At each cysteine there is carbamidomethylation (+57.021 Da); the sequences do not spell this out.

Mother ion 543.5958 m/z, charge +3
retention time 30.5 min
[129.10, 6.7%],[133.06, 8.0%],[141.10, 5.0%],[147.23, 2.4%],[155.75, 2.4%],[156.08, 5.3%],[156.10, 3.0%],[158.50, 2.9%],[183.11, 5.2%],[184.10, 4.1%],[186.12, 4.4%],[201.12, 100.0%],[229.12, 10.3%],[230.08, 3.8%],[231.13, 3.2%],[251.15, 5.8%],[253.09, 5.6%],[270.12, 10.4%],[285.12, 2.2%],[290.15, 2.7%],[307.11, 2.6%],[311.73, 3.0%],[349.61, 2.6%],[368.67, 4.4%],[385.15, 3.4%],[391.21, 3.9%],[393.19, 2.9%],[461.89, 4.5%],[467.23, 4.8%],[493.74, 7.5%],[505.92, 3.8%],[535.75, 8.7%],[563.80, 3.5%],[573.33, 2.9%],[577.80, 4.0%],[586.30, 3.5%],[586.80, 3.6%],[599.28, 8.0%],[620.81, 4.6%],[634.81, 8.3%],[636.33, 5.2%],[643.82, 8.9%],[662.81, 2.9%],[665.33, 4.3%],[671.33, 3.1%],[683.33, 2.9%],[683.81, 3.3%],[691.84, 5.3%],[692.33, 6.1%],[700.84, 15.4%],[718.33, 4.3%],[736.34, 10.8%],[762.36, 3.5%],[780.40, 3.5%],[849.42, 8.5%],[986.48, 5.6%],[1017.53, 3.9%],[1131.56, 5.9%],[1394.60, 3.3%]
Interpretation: DLNDGKHLHTLDHN - firm, 99%
Modified residues: none
Formula: C68H105N23O24
Monoisotopic mass: 1627.7703 Da
Error: -2.9 ppm
Bond coverage: 11 of 13
Protein: Small ribosomal subunit protein RACK1 (LOC113499550, A0A7E5W5F8)
Location: 220-233
Taxon: Trichoplusia ni
Residues whose order the peaks leave open: D1-L2, G5-K6
Assigned peaks: 201.12 a2, 700.84 y12++, 736.34 y6, 270.12 y2, 229.12 b2, 643.82 y11++, 849.42 y7, 634.81 y11-H2O++, 133.06 y1, 599.28 y5, 493.74 y8++, 692.33 y12-NH3++, 1131.56 b10, 251.15 int(HL), 253.09 y2-NH3, 986.48 y8, 691.84 y12-H2O++, 467.23 int(HTLD), 368.67 y6++, 186.12 int(GK), 718.33 y6-H2O, 230.08 int(ND), 586.80 y10++ M+1, 762.36 b7-H2O, 586.30 y10++, 385.15 y3, 671.33 b12-H2O++

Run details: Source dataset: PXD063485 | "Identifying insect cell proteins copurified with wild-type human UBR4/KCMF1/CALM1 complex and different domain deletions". The sample analysed here came from Trichoplusia ni. Conditions of this sample: strain: High Five cells; material: purified recombinant human UBR4/KCMF1/CALM1 complex with copurified insect proteins; extract: HisTrap affinity and size-exclusion purification. The peptides result from digestion with Asp-N. Instrument: Orbitrap Exploris 480; fragmentation: HCD.